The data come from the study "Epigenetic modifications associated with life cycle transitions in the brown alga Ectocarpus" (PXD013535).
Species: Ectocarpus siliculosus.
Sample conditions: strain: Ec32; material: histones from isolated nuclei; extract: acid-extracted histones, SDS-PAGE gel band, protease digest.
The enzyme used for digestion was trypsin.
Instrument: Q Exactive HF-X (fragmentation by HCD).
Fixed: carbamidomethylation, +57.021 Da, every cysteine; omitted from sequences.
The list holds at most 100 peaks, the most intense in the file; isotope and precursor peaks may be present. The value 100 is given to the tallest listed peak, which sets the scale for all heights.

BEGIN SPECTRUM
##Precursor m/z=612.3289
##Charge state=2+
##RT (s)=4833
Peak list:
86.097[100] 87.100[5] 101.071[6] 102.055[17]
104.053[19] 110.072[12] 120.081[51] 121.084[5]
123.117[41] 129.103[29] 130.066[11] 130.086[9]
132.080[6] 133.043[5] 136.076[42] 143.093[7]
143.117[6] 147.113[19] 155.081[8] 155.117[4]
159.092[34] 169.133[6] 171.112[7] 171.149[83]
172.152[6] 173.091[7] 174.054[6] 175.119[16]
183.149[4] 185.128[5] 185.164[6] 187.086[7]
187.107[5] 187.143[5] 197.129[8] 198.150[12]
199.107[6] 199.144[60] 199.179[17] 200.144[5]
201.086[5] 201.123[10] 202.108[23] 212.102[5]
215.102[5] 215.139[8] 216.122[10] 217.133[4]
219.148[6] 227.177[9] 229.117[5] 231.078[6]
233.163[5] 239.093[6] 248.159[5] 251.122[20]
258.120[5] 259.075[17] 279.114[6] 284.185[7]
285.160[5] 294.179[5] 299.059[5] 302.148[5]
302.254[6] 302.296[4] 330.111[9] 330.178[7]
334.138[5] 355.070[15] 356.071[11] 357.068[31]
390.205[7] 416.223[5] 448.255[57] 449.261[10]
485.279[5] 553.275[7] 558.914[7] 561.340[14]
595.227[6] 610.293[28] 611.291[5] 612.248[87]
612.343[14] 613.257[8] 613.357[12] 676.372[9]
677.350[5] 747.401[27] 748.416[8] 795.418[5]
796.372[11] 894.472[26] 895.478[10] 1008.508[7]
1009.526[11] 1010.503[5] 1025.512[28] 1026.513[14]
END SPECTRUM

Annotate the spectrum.
86.097 -> Imm-L/I | 171.149 -> a2+ | 199.144 -> b2+ | 448.255 -> y4+ | 120.081 -> Imm-F | 129.103 -> y1-H2O+ | 1025.512 -> y9+ | 747.401 -> y7+ | 894.472 -> y8+ | 251.122 -> internal MF-CO | 147.113 -> y1+ | 104.053 -> Imm-M | 561.340 -> y5+ | 1026.513 -> y9+ isotope | 201.123 -> internal DL-CO | 449.261 -> y4+ isotope | 895.478 -> y8+ isotope | 676.372 -> y6+ | 130.086 -> y1-NH3+ | 155.081 -> internal PG | 330.178 -> y6-NH3++ | 279.114 -> internal MF | 172.152 -> a2+ isotope | 229.117 -> internal DL | 294.179 -> y2+ | 87.100 -> Imm-L/I isotope | 334.138 -> internal FAD | 302.148 -> internal PGF | 121.084 -> Imm-F isotope

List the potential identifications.
VVMFADLPGFK 0.99